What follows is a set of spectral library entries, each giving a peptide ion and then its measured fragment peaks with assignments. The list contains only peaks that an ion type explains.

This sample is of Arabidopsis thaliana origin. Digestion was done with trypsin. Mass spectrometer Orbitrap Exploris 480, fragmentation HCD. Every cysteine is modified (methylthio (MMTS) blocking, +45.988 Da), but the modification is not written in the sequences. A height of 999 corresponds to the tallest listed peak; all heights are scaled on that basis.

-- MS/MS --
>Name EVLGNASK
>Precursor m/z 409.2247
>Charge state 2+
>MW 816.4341
|m/e|rel. int.|label|
|---|---|---|
|129.103|90|y1-H2O|
|130.087|55|y1-NH3|
|143.118|26|int LG-CO|
|147.113|117|y1|
|171.113|48|int LG|
|172.072|50|int GN|
|201.124|684|a2|
|211.108|97|b2-H2O|
|216.135|45|y2-H2O|
|229.119|101|b2|
|234.146|218|y2|
|243.110|61|int GNA|
|285.157|87|int LGN|
|295.170|120|y6++|
|305.183|142|y3|
|324.193|42|b3-H2O|
|330.141|38|int GNAS|
|356.195|43|int LGNA|
|402.200|35|y4-NH3|
|419.226|121|y4|
|458.237|33|y5-H2O|
|459.221|68|y5-NH3|
|476.248|999|y5|
|571.323|47|y6-H2O|
|572.306|37|y6-NH3|
|589.332|766|y6|
|688.401|36|y7|
Estimated confidence: very strong, 99%

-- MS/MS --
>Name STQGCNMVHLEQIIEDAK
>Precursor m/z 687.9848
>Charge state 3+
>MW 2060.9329
|m/e|rel. int.|label|
|---|---|---|
|129.103|999|y1-H2O|
|130.087|320|y1-NH3|
|147.113|606|y1|
|161.092|807|a2|
|171.077|625|b2-H2O|
|189.087|620|b2|
|201.124|173|y2-NH3|
|218.151|902|y2|
|237.135|159|int VH|
|264.048|161|int CN|
|299.136|168|b3-H2O|
|321.068|162|int GCN|
|333.178|351|y3|
|444.213|216|y4-H2O|
|462.221|338|y4|
|575.307|449|y5|
|598.324|597|y10++|
|844.895|175|y14++|
|873.409|818|y15++|
|928.430|212|y16-H2O++|
|928.924|547|y16-NH3++|
|945.493|349|y8|
|1058.580|425|y9|
|1195.634|800|y10|
Estimated confidence: very strong, 99%

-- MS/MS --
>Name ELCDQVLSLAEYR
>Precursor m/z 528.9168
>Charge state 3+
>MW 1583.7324
|m/e|rel. int.|label|
|---|---|---|
|136.076|90|imm. Y|
|175.120|104|y1|
|215.140|177|a2|
|244.094|162|int DQ|
|265.032|90|int CD|
|321.157|104|y2-NH3|
|338.182|375|y2|
|393.091|214|int CDQ|
|467.225|204|y3|
|489.150|182|b4-H2O|
|538.264|715|y4|
|635.218|174|b5|
|651.349|333|y5|
|716.278|182|b6-H2O|
|734.285|102|b6|
|738.379|999|y6|
|851.462|277|y7|
Estimated confidence: very strong, 99%